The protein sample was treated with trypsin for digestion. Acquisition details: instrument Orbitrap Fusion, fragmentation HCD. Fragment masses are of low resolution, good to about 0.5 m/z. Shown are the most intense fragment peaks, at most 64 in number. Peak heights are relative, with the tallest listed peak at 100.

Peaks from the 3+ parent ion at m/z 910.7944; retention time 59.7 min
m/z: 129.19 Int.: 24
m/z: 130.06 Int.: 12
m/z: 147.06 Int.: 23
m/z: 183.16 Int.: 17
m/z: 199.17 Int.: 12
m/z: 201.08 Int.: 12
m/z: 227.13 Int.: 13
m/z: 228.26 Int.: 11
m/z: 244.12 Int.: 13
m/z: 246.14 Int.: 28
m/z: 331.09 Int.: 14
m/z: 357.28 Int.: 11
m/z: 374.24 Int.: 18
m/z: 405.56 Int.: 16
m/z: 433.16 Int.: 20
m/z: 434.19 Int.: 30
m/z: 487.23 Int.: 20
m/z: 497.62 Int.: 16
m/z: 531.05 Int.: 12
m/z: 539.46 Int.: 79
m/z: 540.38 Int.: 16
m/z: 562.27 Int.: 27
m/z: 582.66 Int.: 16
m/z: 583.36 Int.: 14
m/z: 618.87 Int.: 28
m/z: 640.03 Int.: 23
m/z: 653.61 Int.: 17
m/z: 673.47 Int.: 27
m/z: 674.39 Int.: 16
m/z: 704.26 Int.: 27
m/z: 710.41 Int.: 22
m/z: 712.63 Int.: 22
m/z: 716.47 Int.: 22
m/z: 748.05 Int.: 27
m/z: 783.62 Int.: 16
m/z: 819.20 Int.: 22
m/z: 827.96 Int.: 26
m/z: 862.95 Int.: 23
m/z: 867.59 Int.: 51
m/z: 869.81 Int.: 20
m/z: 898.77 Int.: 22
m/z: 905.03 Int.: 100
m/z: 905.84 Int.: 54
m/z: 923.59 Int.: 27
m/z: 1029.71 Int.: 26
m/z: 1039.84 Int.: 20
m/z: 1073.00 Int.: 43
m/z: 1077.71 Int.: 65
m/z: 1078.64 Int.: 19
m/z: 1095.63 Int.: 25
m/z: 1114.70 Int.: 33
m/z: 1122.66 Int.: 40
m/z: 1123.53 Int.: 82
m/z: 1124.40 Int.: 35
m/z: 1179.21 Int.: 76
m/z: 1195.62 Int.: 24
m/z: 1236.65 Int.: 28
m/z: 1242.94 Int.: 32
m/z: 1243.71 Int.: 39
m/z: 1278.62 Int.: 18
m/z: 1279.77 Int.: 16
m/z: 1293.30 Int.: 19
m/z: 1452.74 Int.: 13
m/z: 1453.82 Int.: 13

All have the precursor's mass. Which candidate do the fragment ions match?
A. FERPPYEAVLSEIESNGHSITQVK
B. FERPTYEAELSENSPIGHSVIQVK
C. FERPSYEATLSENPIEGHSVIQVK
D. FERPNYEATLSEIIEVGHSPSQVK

(B)

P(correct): 99%
Annotation:
y1: 147.06
y2: 246.14
y3: 374.24
y4: 487.23
y6: 673.47
y8: 867.59
y8²⁺: 434.19
y10: 1077.71
y10²⁺: 539.46
y12²⁺: 640.03
y14²⁺: 748.05
b3: 433.16
b9: 1123.53
b9²⁺: 562.27
b10: 1236.65
b10²⁺: 618.87
b12: 1452.74
b18²⁺: 1029.71
b19²⁺: 1073.00
b20²⁺: 1122.66
b21²⁺: 1179.21
b22²⁺: 1242.94
y1-H2O: 129.19
y3-NH3: 357.28
b16-H2O²⁺ or b7: 923.59
y10+i: 1078.64
b9+i: 1124.40
b12+i: 1453.82